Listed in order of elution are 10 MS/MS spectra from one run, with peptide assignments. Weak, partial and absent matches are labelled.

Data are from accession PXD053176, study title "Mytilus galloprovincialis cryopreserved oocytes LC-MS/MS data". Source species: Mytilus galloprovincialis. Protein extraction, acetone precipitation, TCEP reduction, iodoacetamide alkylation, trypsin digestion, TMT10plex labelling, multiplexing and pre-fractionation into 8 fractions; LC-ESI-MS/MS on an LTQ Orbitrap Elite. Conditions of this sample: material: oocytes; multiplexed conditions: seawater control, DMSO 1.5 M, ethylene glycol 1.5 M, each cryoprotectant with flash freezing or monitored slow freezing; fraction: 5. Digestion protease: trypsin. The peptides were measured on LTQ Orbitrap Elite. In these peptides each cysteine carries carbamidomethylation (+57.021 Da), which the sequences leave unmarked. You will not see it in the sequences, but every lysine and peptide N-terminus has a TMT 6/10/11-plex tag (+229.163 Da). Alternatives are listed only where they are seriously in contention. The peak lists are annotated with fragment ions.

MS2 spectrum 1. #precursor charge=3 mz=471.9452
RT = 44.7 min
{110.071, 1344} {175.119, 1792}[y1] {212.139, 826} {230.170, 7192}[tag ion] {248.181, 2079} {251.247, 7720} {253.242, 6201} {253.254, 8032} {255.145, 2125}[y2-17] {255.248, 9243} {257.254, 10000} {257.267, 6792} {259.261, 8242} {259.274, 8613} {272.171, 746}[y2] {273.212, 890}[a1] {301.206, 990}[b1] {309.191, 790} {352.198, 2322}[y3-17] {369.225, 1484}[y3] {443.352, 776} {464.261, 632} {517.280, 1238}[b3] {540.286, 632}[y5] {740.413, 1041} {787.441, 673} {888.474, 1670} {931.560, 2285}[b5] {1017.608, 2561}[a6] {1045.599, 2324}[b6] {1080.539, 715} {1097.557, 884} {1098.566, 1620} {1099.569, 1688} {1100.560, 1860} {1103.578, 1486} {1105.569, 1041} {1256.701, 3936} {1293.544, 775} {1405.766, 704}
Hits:
1) ATDKGNPPR: good, 90%
Monoisotopic mass: 1412.8142 Da | Bonds covered: 7 of 8 | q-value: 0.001 | Source protein: Uncharacterized protein (MGAL_10B068436, A0A8B6HIH3)

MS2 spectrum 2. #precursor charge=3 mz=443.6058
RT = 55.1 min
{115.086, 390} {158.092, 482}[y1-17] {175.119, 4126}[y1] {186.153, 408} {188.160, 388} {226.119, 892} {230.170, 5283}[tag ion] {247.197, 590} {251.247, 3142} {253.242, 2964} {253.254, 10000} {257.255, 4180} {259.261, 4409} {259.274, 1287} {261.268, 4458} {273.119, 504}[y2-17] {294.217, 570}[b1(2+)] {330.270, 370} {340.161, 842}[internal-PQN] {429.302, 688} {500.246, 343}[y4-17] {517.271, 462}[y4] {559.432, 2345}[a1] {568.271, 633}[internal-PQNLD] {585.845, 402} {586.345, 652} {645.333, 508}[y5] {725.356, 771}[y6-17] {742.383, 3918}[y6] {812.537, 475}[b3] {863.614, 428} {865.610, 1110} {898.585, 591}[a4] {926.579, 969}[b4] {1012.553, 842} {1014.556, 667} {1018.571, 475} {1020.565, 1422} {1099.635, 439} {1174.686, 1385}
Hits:
1) KPQNLDR: firm, 99%
Monoisotopic mass: 1327.7978 Da | Bonds covered: 5 of 6 | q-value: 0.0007 | Source protein: 26S proteasome non-ATPase regulatory subunit 8 (MGAL_10B056251, A0A8B6CYZ6)

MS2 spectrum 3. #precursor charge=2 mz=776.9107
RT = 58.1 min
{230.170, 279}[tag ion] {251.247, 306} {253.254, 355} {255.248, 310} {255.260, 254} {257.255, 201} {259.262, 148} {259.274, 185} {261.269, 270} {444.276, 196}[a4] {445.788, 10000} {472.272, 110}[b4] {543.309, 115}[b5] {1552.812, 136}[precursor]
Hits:
1) GGGAAMGGGGSTSK: tentative, 60%

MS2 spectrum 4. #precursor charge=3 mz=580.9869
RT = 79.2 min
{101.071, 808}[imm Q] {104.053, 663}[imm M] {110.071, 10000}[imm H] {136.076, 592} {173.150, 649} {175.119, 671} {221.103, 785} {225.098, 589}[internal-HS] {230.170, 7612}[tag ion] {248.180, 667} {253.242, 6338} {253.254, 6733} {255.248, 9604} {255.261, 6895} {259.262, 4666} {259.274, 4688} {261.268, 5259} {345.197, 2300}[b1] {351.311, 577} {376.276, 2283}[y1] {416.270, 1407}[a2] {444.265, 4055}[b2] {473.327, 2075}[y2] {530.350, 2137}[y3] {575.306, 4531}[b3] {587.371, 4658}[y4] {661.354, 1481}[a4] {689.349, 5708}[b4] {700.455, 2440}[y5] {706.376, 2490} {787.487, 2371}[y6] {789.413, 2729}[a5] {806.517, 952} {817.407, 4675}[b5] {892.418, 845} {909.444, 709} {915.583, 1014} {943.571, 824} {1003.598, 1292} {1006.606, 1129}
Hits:
1) DVMNQHSLGGPK: firm, 99%
Monoisotopic mass: 1739.9394 Da | Bonds covered: 11 of 11 | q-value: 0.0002 | Source protein: Uncharacterized protein (MGAL_10B081004, A0A8B6EP34)

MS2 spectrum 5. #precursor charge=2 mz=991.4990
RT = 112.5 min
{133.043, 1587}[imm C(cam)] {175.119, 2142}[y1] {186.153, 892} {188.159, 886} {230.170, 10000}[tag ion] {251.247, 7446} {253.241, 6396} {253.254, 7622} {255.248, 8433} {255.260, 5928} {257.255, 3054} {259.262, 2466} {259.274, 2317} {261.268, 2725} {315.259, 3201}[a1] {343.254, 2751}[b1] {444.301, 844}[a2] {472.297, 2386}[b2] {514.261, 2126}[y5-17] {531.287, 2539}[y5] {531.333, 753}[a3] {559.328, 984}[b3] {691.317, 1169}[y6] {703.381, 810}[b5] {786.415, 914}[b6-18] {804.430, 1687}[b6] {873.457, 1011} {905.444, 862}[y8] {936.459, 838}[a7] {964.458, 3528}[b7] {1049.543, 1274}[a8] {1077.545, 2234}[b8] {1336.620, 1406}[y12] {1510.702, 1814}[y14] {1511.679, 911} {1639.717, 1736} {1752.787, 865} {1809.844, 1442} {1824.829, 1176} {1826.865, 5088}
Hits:
1) LESSGTCLLTCPTGTR: firm, 99%
Monoisotopic mass: 1980.9812 Da | Bonds covered: 11 of 15 | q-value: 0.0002 | Source protein: Proprotein convertase subtilisin/kexin type 5 (MGAL_10B076407, A0A8B6DSJ3)

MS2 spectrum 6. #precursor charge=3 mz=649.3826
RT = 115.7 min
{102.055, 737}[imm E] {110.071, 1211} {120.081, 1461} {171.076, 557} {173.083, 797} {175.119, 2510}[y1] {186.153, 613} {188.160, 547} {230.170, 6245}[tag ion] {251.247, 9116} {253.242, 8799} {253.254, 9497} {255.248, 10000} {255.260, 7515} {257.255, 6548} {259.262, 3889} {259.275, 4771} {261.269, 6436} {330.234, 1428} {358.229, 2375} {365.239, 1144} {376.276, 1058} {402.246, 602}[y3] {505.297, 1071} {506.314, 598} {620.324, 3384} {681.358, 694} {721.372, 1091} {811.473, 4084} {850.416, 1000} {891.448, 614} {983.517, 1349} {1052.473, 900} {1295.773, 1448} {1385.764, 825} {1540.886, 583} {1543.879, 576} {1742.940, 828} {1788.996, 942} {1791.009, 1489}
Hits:
1) GESLTEIKLDNLR: tentative, 60%

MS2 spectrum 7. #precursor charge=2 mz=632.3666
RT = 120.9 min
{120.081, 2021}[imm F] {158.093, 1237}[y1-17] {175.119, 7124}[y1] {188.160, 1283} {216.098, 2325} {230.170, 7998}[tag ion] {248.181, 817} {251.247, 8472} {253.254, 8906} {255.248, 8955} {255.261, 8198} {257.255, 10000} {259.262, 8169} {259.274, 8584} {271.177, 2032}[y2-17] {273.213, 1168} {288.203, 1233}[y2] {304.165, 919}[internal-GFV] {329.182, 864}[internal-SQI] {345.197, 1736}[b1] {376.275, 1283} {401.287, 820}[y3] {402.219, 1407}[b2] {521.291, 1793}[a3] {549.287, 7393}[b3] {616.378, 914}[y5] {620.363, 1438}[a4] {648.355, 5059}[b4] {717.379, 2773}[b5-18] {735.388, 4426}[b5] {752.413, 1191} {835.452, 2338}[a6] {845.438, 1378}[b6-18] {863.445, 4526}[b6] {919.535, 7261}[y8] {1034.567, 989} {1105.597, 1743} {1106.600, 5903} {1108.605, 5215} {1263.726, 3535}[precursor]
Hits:
1) DGFVSQIIR: firm, 99%
Monoisotopic mass: 1262.7186 Da | Bonds covered: 8 of 8 | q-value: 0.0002 | Source protein: Family 31 glucosidase KIAA1161 (MGAL_10B063783, A0A8B6H031)

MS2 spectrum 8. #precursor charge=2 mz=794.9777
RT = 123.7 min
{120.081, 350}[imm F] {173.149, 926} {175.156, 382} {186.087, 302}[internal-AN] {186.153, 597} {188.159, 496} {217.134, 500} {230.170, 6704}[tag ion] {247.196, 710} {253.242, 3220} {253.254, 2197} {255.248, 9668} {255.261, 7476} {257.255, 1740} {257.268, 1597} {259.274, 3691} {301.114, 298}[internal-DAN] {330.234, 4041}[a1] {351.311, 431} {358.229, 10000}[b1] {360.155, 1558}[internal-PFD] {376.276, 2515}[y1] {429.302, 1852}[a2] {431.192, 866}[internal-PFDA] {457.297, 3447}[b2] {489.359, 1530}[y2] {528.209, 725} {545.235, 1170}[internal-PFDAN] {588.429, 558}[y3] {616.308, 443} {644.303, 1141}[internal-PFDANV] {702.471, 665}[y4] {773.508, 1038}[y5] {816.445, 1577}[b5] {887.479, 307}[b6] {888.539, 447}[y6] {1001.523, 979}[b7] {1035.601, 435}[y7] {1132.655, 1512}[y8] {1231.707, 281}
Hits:
1) QVPFDANVIK: firm, 99%
Monoisotopic mass: 1587.9390 Da | Bonds covered: 9 of 9 | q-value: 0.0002 | Source protein: Ribonuclease T2 (MGAL_10B012885, A0A8B6GFK3)

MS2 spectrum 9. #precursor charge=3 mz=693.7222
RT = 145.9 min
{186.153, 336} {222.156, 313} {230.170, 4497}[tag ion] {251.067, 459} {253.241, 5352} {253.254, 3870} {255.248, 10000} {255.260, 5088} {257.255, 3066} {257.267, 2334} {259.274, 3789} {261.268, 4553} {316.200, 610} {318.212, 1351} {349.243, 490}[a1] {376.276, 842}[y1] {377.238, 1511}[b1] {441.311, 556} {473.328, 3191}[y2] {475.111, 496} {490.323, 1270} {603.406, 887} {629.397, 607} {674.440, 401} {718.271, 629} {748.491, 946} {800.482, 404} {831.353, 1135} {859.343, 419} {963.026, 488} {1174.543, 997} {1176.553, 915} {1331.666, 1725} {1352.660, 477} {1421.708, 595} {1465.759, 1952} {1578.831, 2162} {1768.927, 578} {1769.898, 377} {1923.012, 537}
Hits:
1) FSCPLCLGDTLIPK: tentative, 60%

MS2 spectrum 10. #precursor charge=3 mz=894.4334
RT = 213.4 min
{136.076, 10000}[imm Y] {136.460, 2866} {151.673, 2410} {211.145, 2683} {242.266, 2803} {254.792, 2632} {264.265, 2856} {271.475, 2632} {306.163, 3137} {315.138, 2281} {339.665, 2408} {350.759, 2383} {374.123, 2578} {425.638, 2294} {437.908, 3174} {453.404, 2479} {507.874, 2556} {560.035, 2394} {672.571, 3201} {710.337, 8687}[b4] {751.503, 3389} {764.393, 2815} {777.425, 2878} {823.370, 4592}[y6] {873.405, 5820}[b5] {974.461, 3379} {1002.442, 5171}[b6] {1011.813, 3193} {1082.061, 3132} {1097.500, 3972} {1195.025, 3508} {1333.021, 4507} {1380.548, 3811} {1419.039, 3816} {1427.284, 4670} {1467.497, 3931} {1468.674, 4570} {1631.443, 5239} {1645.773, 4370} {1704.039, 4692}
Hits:
1) EMYGYEAALYDPLLDEFWAR: tentative, 60%